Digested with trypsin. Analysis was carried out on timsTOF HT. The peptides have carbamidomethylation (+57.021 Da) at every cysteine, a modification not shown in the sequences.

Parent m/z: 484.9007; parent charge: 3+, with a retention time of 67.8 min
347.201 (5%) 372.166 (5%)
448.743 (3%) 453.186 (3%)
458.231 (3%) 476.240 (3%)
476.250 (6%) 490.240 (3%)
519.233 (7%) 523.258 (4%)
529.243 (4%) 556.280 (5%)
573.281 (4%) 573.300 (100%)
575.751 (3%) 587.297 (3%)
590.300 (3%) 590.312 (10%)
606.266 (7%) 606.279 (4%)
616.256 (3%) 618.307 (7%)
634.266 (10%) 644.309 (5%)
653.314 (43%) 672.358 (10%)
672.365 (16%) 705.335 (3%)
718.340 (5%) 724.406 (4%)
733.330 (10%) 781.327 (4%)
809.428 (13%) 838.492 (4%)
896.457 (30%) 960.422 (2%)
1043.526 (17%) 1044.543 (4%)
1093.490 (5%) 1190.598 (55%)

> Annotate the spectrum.
y3 (347.201) | y4 (476.250) | y5 (573.300) | y6 (672.365) | y7 (809.428) | y8 (896.457) | y9 (1043.526) | y10 (1190.598) | y11^2 (653.314) | b6 (781.327) | y4-H2O (458.231) | y5-NH3 (556.280) | y10-NH3^2 (587.297) | y11-H2O^2 (644.309) | int FSH (372.166) | int FFSH (519.233)

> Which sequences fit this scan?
{"FDFFSHVPEATR": "almost certain"}

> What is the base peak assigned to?
mz=573.300; ion=y5; description=the last 5 residues (PEATR), charge 1+

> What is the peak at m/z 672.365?
The ion y6 gives the peak at m/z 672.365; it corresponds to the last 6 residues (VPEATR), charge 1+.